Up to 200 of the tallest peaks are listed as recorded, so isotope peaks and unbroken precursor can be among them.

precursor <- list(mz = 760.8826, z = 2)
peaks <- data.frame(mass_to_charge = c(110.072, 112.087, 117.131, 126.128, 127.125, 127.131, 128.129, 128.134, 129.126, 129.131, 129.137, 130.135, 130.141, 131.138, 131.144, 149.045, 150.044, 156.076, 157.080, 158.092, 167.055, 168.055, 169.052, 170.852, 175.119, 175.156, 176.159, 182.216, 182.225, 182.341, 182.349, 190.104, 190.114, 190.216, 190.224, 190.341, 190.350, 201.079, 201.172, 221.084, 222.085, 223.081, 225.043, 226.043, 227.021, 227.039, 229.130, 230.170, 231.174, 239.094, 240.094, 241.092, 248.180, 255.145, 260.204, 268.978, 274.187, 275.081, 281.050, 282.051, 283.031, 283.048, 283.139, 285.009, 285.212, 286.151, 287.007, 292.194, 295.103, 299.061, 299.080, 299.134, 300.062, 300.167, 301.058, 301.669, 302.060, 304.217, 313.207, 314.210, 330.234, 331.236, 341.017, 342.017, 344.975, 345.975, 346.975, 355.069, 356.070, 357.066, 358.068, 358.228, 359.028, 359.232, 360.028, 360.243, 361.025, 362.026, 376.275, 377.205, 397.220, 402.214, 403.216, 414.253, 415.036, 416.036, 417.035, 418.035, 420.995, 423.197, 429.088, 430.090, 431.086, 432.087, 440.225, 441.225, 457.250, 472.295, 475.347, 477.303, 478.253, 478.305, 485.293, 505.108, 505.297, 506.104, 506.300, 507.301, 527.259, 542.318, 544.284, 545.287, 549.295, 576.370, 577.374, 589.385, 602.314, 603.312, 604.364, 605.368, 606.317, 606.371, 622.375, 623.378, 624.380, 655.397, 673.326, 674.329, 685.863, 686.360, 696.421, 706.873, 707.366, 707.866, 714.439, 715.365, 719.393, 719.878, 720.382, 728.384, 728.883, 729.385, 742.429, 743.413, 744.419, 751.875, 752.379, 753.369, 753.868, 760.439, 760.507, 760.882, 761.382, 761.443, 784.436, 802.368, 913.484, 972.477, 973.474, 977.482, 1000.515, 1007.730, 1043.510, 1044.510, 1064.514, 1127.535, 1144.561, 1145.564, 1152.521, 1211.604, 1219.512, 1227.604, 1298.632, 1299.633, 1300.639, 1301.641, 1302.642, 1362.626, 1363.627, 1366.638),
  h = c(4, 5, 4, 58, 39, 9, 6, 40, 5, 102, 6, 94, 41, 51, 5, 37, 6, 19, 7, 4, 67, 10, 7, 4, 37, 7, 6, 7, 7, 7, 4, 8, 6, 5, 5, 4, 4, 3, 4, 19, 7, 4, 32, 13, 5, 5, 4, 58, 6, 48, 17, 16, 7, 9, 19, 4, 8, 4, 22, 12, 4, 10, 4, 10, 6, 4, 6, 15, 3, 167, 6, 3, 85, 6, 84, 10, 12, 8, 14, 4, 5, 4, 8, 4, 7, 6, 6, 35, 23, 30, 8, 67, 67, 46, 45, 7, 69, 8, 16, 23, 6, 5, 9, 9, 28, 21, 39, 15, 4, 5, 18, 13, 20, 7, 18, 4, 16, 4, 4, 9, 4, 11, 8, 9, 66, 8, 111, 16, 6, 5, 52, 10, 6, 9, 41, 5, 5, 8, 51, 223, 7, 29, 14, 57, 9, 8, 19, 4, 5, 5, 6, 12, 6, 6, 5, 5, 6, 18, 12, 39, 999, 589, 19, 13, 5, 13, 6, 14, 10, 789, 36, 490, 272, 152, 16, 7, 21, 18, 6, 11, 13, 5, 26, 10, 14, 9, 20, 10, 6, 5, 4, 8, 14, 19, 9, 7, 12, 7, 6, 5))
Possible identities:
1) (tmt)-M(ox)TAGLEESPGGAR (prob. 0.90)
Modifications: a TMT 6/10/11-plex tag on the N-terminus and oxidation on M1
Chemical formula: C59[13C]4H106N17[15N]O23S
Calculated monoisotopic mass: 1519.7503 Da
Precursor mass error: +0.2 ppm
Backbone bonds with an ion: 9 of 12
Protein: asparagine synthase (glutamine-hydrolyzing) (asnB, A0ABX6NIH2)
Neutral mass: 1519.751 Da
Order not fixed by the main ion series: P9-A12
Explained peaks: 175.119 y1; 457.250 y5; 544.284 y6; 673.326 y7; 802.368 y8; 972.477 y10; 1043.510 y11; 1144.561 y12; 377.205 b1; 478.253 b2; 549.295 b3; 606.317 b4; 719.393 b5; 977.482 b7; 1064.514 b8; 158.092 y1-NH3; 229.130 y2-NH3; 286.151 y3-NH3; 440.225 y5-NH3; 527.259 y6-NH3; 1127.535 y12-NH3; 414.253 b2-CH4SO; 485.293 b3-CH4SO; 655.397 b5-CH4SO; 784.436 b6-CH4SO; 913.484 b7-CH4SO; 1000.515 b8-CH4SO; 1211.604 b11-CH4SO; 728.883 precursor-CH4SO^2+; 751.875 precursor-H2O^2+; 760.882 precursor^2+; 112.087 immonium R-NH3; 230.170 cleaved tag; 126.128 reporter; 127.125 reporter; 127.131 reporter; 128.129 reporter; 128.134 reporter; 129.126 reporter; 129.131 reporter; 129.137 reporter; 130.135 reporter; 130.141 reporter; 131.138 reporter; 131.144 reporter; 231.174 cleaved tag isotope; 441.225 y5-NH3 isotope; 545.287 y6 isotope; 674.329 y7 isotope; 729.385 precursor-CH4SO^2+ isotope; 752.379 precursor-H2O^2+ isotope; 761.382 precursor^2+ isotope; 973.474 y10 isotope; 1044.510 y11 isotope; 1145.564 y12 isotope

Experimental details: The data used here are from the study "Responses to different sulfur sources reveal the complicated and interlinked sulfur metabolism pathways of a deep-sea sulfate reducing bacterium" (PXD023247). Taxonomy: Oceanidesulfovibrio marinus. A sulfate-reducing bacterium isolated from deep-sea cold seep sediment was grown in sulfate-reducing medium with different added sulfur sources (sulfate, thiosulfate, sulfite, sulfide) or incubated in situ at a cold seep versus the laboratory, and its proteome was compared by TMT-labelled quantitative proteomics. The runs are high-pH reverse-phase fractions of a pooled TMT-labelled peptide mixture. Sample conditions: run type: fraction series; strain: CS1; material: cells. Proteolysis: trypsin. Instrument = Q Exactive Plus; fragmentation = HCD.